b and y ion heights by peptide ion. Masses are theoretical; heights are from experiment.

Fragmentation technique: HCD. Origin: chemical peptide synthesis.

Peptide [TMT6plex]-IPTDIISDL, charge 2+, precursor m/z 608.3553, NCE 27
132.102[9%] (y1)
247.129[20%] (y2)
334.161[22%] (y3)
343.254[13%] (b1)
447.245[4%] (y4)
541.355[3%] (b3)
656.382[45%] (b4)
769.466[100%] (b5)
882.550[48%] (b6)
969.582[16%] (b7)
1084.609[14%] (b8)

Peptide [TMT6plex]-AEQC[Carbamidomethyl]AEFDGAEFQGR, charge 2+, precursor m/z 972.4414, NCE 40
175.119[22%] (y1)
232.140[11%] (y2)
301.207[33%] (b1)
360.199[7%] (y3)
430.250[38%] (b2)
507.267[28%] (y4)
558.308[23%] (b3)
636.310[5%] (y5)
707.347[4%] (y6)
718.339[25%] (b4)
764.369[100%] (y7)
789.376[19%] (b5)
879.396[6%] (y8)
918.419[28%] (b6)
1026.464[10%] (y9)
1065.487[4%] (b7)
1155.506[4%] (y10)
1180.514[13%] (b8)
1226.544[5%] (y11)
1237.536[7%] (b9)
1308.573[4%] (b10)
1386.574[4%] (y12)
1437.615[3%] (b11)
1514.633[2%] (y13)
1643.675[1%] (y14)

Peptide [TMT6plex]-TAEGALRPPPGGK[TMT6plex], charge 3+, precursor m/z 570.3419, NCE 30
294.189[3%] (y4^2)
331.218[7%] (b1)
342.716[15%] (y5^2)
376.276[2%] (y1)
391.242[39%] (y6^2)
402.255[4%] (b2)
464.774[100%] (b7^2)
469.293[1%] (y7^2)
490.319[2%] (y3)
513.301[3%] (b8^2)
525.835[2%] (y8^2)
531.298[12%] (b3)
587.371[15%] (y4)
588.319[1%] (b4)
589.864[24%] (y10^2)
654.385[5%] (y11^2)
659.356[13%] (b5)
667.375[1%] (b12^2)
684.424[14%] (y5)
689.904[15%] (y12^2)
772.440[6%] (b6)
781.477[58%] (y6)
928.541[9%] (b7)

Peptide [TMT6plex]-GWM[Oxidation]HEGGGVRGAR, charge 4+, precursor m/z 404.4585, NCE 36
175.119[20%] (y1)
230.143[1%] (y4^2)
246.156[3%] (y2)
279.677[1%] (y5^2)
287.192[23%] (b1)
303.178[23%] (y3)
308.188[2%] (y6^2)
332.509[20%] (y10^3)
336.699[7%] (y7^2)
365.209[92%] (y8^2)
379.186[3%] (b4^2)
429.731[100%] (y9^2)
443.708[1%] (b5^2)
473.271[55%] (b2)
498.260[27%] (y10^2)
500.729[1%] (b7^2)
529.240[1%] (b8^2)
620.306[15%] (b3)
685.335[1%] (b11^2)
729.411[3%] (y8)
858.454[2%] (y9)

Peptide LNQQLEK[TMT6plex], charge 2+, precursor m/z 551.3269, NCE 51
228.134[26%] (b2)
356.193[9%] (b3)
376.276[100%] (y1)
505.318[73%] (y2)
618.402[29%] (y3)
746.461[4%] (y4)

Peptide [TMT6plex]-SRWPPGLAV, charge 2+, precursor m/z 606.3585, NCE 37
118.086[22%] (y1)
189.123[48%] (y2)
317.202[12%] (b1)
378.721[24%] (b4^2)
427.248[20%] (b5^2)
455.758[74%] (b6^2)
473.303[53%] (b2)
512.300[95%] (b7^2)
547.819[100%] (b8^2)
553.334[84%] (y6)
659.383[14%] (b3)
739.414[11%] (y7)
895.515[5%] (y8)
910.510[27%] (b6)
1023.594[25%] (b7)

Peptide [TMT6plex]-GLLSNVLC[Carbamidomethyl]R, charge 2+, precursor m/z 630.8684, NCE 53
175.119[64%] (y1)
274.155[2%] (y4^2)
287.192[79%] (b1)
335.150[13%] (y2)
400.276[100%] (b2)
448.234[8%] (y3)
513.360[63%] (b3)
547.302[6%] (y4)
600.392[56%] (b4)
661.345[3%] (y5)
714.435[67%] (b5)
748.377[5%] (y6)

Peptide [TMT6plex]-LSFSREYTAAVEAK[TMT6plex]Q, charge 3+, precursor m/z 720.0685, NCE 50
147.076[16%] (y1)
343.254[95%] (b1)
410.748[13%] (b5^2)
430.286[100%] (b2)
475.269[6%] (b6^2)
504.334[25%] (y2)
556.801[3%] (b7^2)
575.371[25%] (y3)
577.355[54%] (b3)
607.324[12%] (b8^2)
642.843[19%] (b9^2)
664.387[43%] (b4)
678.361[20%] (b10^2)
704.414[15%] (y4)
727.896[4%] (b11^2)
792.417[3%] (b12^2)
820.488[4%] (b5)
874.520[4%] (y6)
1112.594[2%] (b7)
1284.679[4%] (b9)
1338.710[5%] (y10)
1355.716[4%] (b10)

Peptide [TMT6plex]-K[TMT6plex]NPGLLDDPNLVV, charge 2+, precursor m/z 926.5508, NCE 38
217.155[1%] (y2)
541.360[10%] (b6^2)
587.428[9%] (b1)
598.874[35%] (b7^2)
656.387[100%] (b8^2)
701.471[15%] (b2)
704.914[11%] (b9^2)
761.935[38%] (b10^2)
818.477[5%] (b11^2)
855.545[3%] (b4)
968.629[6%] (b5)
1081.713[2%] (b6)
1196.740[4%] (b7)
1311.767[9%] (b8)

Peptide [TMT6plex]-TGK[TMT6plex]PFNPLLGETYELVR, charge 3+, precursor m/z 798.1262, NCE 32
175.119[22%] (y1)
373.252[22%] (b3^2)
495.313[22%] (b5^2)
552.334[100%] (b6^2)
600.861[22%] (b7^2)
657.403[67%] (b8^2)
713.945[44%] (b9^2)
742.456[11%] (b10^2)
780.425[22%] (y6)
806.977[22%] (b11^2)
966.489[56%] (y8)
1003.554[22%] (b14^2)
1079.573[33%] (y9)
1103.661[11%] (b6)
1289.710[33%] (y11)

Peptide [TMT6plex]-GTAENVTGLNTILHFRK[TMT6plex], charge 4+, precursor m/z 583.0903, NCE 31
376.276[3%] (y1)
388.239[3%] (b2)
408.756[4%] (y4^2)
419.926[1%] (y8^3)
457.621[2%] (y9^3)
459.276[15%] (b3)
465.298[6%] (y5^2)
476.628[2%] (y10^3)
510.310[8%] (y11^3)
521.840[8%] (y6^2)
543.333[1%] (y12^3)
572.364[17%] (y7^2)
588.319[25%] (b4)
629.385[48%] (y8^2)
685.927[17%] (y9^2)
702.362[79%] (b5)
714.438[88%] (y10^2)
764.962[100%] (y11^2)
801.430[17%] (b6)
814.496[5%] (y12^2)
816.504[1%] (y4)
871.517[2%] (y13^2)
902.478[3%] (b7)
929.588[2%] (y5)
959.500[8%] (b8)

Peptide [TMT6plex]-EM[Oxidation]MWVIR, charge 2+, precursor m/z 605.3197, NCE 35
175.119[100%] (y1)
359.213[14%] (b1)
637.289[14%] (b3)
922.436[14%] (b5)